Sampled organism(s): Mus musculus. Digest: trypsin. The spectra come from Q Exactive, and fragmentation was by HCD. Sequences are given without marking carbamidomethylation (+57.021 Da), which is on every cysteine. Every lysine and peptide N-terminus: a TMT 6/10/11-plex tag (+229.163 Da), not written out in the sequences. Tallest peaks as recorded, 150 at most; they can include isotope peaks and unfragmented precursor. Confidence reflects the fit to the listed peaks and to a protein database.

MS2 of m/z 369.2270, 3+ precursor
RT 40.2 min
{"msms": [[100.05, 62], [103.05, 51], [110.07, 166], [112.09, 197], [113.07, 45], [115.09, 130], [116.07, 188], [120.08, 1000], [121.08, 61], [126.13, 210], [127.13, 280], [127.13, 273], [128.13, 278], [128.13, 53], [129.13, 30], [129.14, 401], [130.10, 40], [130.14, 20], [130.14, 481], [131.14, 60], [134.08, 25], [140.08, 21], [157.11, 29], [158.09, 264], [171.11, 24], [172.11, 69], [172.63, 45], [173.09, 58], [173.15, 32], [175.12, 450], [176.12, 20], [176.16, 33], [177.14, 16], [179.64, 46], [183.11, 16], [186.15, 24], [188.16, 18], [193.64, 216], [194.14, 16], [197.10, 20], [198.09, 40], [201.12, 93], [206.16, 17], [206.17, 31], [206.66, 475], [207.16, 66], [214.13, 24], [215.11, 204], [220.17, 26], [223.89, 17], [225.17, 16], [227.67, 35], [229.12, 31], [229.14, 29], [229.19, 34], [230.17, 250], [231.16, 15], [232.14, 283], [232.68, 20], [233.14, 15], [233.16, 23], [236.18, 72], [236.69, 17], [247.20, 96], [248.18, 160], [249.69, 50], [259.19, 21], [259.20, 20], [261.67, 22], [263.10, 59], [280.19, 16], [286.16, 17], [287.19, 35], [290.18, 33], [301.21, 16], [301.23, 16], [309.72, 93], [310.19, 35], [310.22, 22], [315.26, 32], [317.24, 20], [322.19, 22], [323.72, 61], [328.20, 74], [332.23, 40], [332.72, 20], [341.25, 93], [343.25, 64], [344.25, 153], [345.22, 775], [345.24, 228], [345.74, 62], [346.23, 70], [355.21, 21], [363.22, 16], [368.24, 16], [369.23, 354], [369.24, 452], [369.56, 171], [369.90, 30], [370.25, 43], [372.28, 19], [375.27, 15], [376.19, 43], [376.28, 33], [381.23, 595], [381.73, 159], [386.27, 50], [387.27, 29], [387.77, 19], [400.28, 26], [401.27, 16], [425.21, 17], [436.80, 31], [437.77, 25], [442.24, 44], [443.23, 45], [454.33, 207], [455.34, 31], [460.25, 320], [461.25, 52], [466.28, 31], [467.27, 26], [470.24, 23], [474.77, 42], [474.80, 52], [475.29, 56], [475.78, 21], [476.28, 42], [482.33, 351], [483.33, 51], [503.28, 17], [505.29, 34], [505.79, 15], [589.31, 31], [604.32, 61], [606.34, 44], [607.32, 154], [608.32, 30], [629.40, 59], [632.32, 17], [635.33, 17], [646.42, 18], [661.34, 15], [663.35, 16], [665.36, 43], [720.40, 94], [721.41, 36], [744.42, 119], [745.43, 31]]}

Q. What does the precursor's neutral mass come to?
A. The neutral mass is 1104.659 Da, from (m/z − 1.00728) × 3.

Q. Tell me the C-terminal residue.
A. R = arginine.

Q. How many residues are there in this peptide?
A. 7 residues.

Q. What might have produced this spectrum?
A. RIFDLGR
Certainty: very strong

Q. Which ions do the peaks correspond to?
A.
* 120.08 = imm F
* 345.22 = y3
* 381.23 = b4++
* 130.14 = tag reporter
* 175.12 = y1
* 129.14 = tag reporter
* 369.23 = prec+++
* 482.33 = b2-NH3
* 460.25 = y4
* 232.14 = y2
* 127.13 = tag reporter
* 128.13 = tag reporter
* 127.13 = tag reporter
* 158.09 = y1-NH3
* 230.17 = cleaved tag
* 193.64 = b1++
* 126.13 = tag reporter
* 215.11 = y2-NH3
* 112.09 = imm R-NH3
* 369.56 = prec+++ isotope
* 381.73 = b4++ isotope
* 607.32 = y5
* 744.42 = b4-NH3
* 720.40 = y6
* 201.12 = int. DL-CO
* 328.20 = y3-NH3
* 346.23 = y3 isotope
* 121.08 = imm F isotope
* 323.72 = b3++
* 131.14 = tag reporter
* 629.40 = b3-NH3
* 263.10 = int. FD
* 128.13 = tag reporter
* 461.25 = y4 isotope
* 483.33 = b2-NH3 isotope
* 386.27 = b1
* 443.23 = y4-NH3
* 442.24 = y4-H2O
* 376.19 = int. IFD
* 721.41 = y6 isotope
* 745.43 = b4-NH3 isotope
* 229.12 = int. DL
* 589.31 = y5-H2O
* 466.28 = b6++
* 369.90 = prec+++ 2nd isotope
* 129.13 = tag reporter
* 608.32 = y5 isotope
* 157.11 = y1-H2O
* 437.77 = b5++
* 171.11 = int. LG
* 214.13 = y2-H2O
* 130.14 = tag reporter
* 176.12 = y1 isotope
* 646.42 = b3
* 194.14 = b1++ isotope
* 363.22 = prec-H2O+++
* 233.14 = y2 isotope

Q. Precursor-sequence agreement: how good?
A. Using the theoretical m/z of 369.2275, one obtains an error of -1.4 ppm.